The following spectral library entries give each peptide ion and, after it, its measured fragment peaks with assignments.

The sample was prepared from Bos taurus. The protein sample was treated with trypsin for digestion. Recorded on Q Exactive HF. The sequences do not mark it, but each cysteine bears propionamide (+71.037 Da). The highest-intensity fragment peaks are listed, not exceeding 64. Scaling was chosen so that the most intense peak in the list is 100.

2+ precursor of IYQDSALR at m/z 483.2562
70.066	18	?
72.081	13	?
74.060	5	?
75.247	4	?
79.750	4	?
84.045	12	imm(Q-NH3)
84.081	19	?
86.097	100	imm(L/I)
101.071	16	imm(Q)
102.056	6	?
110.072	6	?
120.081	5	?
129.103	21	?
130.087	11	?
136.076	71	imm(Y)
146.077	4	?
147.113	21	?
154.489	5	?
166.062	4	?
169.061	6	?
175.119	18	y1
185.164	7	?
192.077	4	?
198.205	4	?
209.104	10	?
212.964	13	?
249.160	54	a2
258.146	8	?
276.157	6	?
277.155	9	b2
284.088	9	?
292.131	8	YQ internal
311.178	7	?
327.130	5	?
336.177	7	y6-H2O^2
355.126	7	?
359.238	5	y3
375.225	7	?
426.160	7	?
426.719	5	y7^2
438.688	4	?
446.273	14	y4
451.237	6	?
465.258	6	?
522.294	12	?
561.300	26	y5
593.331	7	?
596.821	4	?
672.333	10	y6-NH3
689.358	55	y6
752.368	5	?
756.419	9	?
762.831	4	?
830.957	5	?
852.422	16	y7
853.438	5	?
880.998	5	?
940.001	5	?
Probability: 0.99

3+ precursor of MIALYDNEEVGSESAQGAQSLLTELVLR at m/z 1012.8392
212.975	31	?
217.137	31	a2
223.156	15	?
225.099	20	?
226.119	13	?
240.134	12	?
245.132	36	b2
257.123	13	AQG internal
288.203	39	y2
316.169	61	b3
341.147	15	?
387.270	34	y3
401.258	13	a4
429.254	23	b4
500.353	30	y4
592.316	16	b5
594.486	12	?
629.398	21	y5
688.291	13	?
705.407	15	y13-H2O^2
730.445	76	y6
843.530	89	y7
860.427	17	?
870.438	16	?
956.610	39	y8
995.488	20	?
1043.650	82	y9
1060.490	12	?
1079.469	32	b9
1087.545	18	?
1149.633	12	?
1160.538	14	b10-H2O
1171.698	68	y10
1178.541	16	b10
1242.737	24	y11
1299.772	100	y12
1427.817	31	y13
Probability: 0.90

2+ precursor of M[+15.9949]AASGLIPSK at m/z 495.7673
70.066	7	imm(P)
72.081	12	?
74.060	3	?
84.045	4	?
84.081	7	imm(K-NH3)
86.097	35	imm(L/I)
94.884	3	?
100.087	2	?
101.071	3	?
102.055	8	?
104.053	100	imm(M)
110.071	10	?
129.066	4	?
129.102	12	y1-H2O
130.087	3	y1-NH3
136.076	9	?
146.063	20	?
147.113	13	y1
157.134	8	?
159.076	6	AS internal
169.096	3	?
173.128	3	?
174.057	4	?
175.119	12	?
185.092	2	PS internal
185.129	5	?
191.084	38	a2
201.068	14	b2-H2O
201.088	2	?
201.124	6	?
212.976	7	?
215.139	3	?
219.080	26	b2
234.145	6	y2
258.145	3	SGL internal
272.106	44	b3-H2O
272.161	6	?
282.180	2	?
290.116	31	b3
313.188	8	y3-H2O
329.182	3	ASGL internal
331.197	85	y3
341.180	3	?
371.224	3	?
375.208	8	?
384.227	4	?
394.182	6	?
398.204	3	?
402.233	32	?
403.241	3	?
407.163	3	?
458.261	3	?
479.275	7	?
488.288	4	?
490.225	4	?
501.299	11	?
588.333	48	?
617.327	3	?
701.421	22	y7
772.449	23	y8
773.462	9	?
841.483	3	?
859.486	27	?
860.307	2	?
Probability: 0.95

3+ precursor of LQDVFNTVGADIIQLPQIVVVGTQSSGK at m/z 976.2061
201.124	11	TV internal
211.145	8	LP internal
219.150	11	?
226.119	44	PQ internal
242.149	23	b2
244.092	9	QD internal
272.171	11	?
303.572	7	?
329.184	6	a3
339.204	29	QLP internal
357.178	17	b3
378.198	9	y4
413.164	9	?
438.273	21	PQIV internal
456.250	9	b4
470.260	9	DIIQ internal
537.345	8	?
598.321	6	?
603.314	7	b5
607.301	11	y6
650.372	19	y13^2
664.327	54	y7
668.340	12	?
717.361	11	b6
756.362	8	?
763.393	37	y8
801.385	6	b7-NH3
818.404	11	b7
820.383	6	?
862.460	39	y9
899.461	10	b8-H2O
900.448	13	b8-NH3
912.496	14	?
917.468	11	b8
918.458	6	?
943.511	7	y10-H2O
955.474	8	?
961.536	35	y10
994.482	7	?
1011.491	8	?
1012.491	9	?
1074.610	21	y11
1097.523	7	?
1142.526	7	b11-H2O
1143.552	7	b11-NH3
1145.546	7	?
1158.558	9	?
1160.554	27	b11
1218.550	6	?
1255.651	8	b12-H2O
1256.601	7	b12-NH3
1267.622	6	?
1273.644	14	b12
1281.707	6	y13-H2O
1299.730	100	y13
1301.698	16	?
1369.676	6	b13-NH3
1386.744	7	b13
1412.779	9	?
1414.726	7	?
1511.728	10	?
1512.715	11	?
1627.838	7	b15
1628.871	7	?
Probability: 0.90